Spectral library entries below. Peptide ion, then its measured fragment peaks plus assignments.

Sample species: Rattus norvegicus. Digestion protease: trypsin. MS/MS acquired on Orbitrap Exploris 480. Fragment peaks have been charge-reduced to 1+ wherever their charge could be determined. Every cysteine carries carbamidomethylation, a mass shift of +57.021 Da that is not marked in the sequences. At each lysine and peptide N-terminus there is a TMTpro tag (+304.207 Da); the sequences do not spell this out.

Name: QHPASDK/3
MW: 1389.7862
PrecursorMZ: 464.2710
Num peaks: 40
110.071 751 imm(H)
114.005 37
120.068 40
141.102 360 internal-PA-CO
147.112 35
165.111 39
169.097 260 internal-PA
170.205 37
174.632 145
178.053 142
200.622 34
209.653 35
210.025 90
227.073 35
227.084 74
230.170 97
239.989 35
271.671 215
285.669 276 b2++
305.214 114 cleaved tag
322.240 50
348.256 308
359.745 36
388.287 71
388.767 49
391.300 43
405.277 180 a1
411.238 110 y5++
412.251 89
433.272 999 b1
446.281 42
451.319 274 y1
542.335 391 a2
566.346 41 y2
570.331 755 b2
616.333 59
653.377 585 y3
724.414 430 y4
821.467 142 y5
1107.675 35
Estimated confidence: very strong